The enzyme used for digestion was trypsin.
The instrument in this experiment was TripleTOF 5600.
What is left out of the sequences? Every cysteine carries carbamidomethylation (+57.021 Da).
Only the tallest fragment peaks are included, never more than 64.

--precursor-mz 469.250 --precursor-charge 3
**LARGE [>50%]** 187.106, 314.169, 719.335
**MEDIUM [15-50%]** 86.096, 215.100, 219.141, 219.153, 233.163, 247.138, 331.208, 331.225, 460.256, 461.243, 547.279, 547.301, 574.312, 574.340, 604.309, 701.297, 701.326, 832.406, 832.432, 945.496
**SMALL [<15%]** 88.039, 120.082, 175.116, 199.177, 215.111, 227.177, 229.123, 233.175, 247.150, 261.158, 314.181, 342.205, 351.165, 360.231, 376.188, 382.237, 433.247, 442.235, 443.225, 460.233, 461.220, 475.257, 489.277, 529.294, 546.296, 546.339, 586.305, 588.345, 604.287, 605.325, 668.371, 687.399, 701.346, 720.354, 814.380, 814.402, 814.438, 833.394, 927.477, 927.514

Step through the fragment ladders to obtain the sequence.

Since the precursor at m/z 469.250 has charge 3+, its neutral mass is 1404.728 Da.

y fragments, read from the C-terminus, starting with one water and one proton (19.018):
y1 175.116: +156.098 = R
y 331.208: +156.092 = a gap that fits R, or G + V (order open)
y 460.256: +129.048 = E
y 547.279: +87.023 = S
y 604.309: +57.030 = G
y 719.335: +115.026 = D
y 832.406: +113.071 = L/I
y 945.496: +113.090 = L/I
Going from the last y ion to the whole peptide (MH+): 460.24 = a gap, left open

b ladder as read from the N-terminus, with a proton (1.007) as the base:
b2 215.100: +214.093 = a gap that fits D + V (order open)
b3 314.169: +99.069 = V
b4 461.243: +147.074 = F
b6 687.399: +226.156 = possibly L/I + L/I

That gives <214.093>VFLLDGSE<156.092>R; these steps do not settle the rest. L = Leu or Ile.

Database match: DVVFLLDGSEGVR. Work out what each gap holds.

DV weighs 214.095, for the gap of 214.093.
GV weighs 156.090, for the gap of 156.092.
Its calculated mass is 1404.725 Da, and the precursor gives 1404.728.

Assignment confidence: 0.99
Fragment assignments: 175.116: y1, 331.208: y3, 460.256: y4, 547.279: y5, 604.309: y6, 719.335: y7, 832.406: y8, 945.496: y9, 215.100: b2, 314.169: b3, 461.243: b4, 687.399: b6, 314.181: y3-NH3, 442.235: y4-H2O, 586.305: y6-H2O, 701.326: y7-H2O, 351.165: y7-H2O^2+, 814.402: y8-H2O, 927.477: y9-H2O, 443.225: b4-H2O, 88.039: a1, 187.106: a2, 233.163: internal-FL-CO, 261.158: internal-FL, 86.096: Imm-L/I, 120.082: Imm-F